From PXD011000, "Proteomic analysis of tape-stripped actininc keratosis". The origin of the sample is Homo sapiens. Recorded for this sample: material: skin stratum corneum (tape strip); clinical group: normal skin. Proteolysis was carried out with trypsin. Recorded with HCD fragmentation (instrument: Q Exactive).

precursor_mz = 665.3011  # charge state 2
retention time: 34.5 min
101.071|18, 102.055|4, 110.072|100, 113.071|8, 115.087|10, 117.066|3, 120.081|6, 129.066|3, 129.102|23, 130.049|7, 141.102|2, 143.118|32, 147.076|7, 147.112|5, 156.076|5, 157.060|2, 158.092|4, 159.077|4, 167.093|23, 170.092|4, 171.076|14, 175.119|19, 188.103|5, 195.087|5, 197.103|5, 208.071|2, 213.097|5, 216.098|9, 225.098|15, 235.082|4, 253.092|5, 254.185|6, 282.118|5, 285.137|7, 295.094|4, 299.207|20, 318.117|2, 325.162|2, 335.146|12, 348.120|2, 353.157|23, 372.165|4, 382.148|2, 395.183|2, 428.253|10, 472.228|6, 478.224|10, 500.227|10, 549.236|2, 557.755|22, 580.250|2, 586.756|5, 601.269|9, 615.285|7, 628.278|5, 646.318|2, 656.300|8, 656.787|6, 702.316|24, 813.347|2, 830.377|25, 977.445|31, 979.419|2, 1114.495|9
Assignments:
101.071  a1
102.055  imm E
110.072  imm H
120.081  imm F
129.066  b1
158.092  y1-NH3
175.119  y1
188.103  a2
197.103  internal-SH-CO
216.098  b2
225.098  internal-SH
285.137  internal-HF
325.162  a3
335.146  b3-H2O
353.157  b3
372.165  internal-SHF
472.228  a4
478.224  y4
500.227  b4
549.236  y9-NH3(2+)
557.755  y9(2+)
601.269  y10(2+)
615.285  y5
628.278  b5
656.300  precursor-H2O(2+)
656.787  precursor-NH3(2+)
702.316  y6
813.347  y7-NH3
830.377  y7
977.445  y8
1114.495  y9
Leading candidate: [Carbamidomethyl]-ASHFQSHSSER (0.90)
Intensity explained: 63% | Bond coverage: 8 of 10 | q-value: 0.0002 | Taxon: Homo sapiens | Stretches of unproven order: S8-E10